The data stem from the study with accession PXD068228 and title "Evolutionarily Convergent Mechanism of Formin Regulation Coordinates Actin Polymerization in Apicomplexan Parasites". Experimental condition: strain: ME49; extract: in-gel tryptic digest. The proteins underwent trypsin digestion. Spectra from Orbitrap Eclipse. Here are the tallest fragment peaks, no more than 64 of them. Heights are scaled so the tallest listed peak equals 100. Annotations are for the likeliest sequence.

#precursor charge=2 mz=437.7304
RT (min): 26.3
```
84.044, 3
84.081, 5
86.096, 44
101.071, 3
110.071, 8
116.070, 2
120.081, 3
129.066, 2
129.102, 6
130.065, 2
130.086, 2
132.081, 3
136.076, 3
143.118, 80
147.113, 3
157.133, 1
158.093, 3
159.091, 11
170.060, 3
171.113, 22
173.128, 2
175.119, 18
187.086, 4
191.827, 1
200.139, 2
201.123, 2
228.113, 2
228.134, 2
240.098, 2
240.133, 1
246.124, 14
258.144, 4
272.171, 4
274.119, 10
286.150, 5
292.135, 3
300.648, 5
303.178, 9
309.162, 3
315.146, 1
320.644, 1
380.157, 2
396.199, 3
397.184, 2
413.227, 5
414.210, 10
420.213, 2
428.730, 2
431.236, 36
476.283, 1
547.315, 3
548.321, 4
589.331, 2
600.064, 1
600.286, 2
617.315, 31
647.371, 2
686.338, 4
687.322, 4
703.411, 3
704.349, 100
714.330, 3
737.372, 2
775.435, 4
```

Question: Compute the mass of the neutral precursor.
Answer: Taking the proton mass 1.00728 off the m/z and then multiplying by 2 gives 873.446 Da.

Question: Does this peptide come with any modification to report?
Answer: No reportable modification.

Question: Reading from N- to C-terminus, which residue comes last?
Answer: Arginine, symbol R.

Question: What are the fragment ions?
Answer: 175.119 y1, 303.178 y2, 431.236 y3, 617.315 y4, 309.162 y4++, 704.349 y5, 171.113 b2, 258.144 b3, 158.093 y1-NH3, 286.150 y2-NH3, 413.227 y3-H2O, 414.210 y3-NH3, 600.286 y4-NH3, 300.648 y4-NH3++, 686.338 y5-H2O, 687.322 y5-NH3, 240.133 b3-H2O, 143.118 a2, 173.128 LS-CO internal, 201.123 LS internal, 246.124 SW-CO internal, 274.119 SW internal, 315.146 WQ internal, 84.044 immonium Q-NH3, 86.096 immonium L/I, 101.071 immonium Q, 159.091 immonium W

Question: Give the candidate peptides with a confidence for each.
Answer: GLSWQQR
Estimated probability: 0.99

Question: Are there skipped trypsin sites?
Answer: No.

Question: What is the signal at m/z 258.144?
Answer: Peak m/z 258.144 -> b3: the first 3 residues (GLS), charge 1+.

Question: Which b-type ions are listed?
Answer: b2 and b3.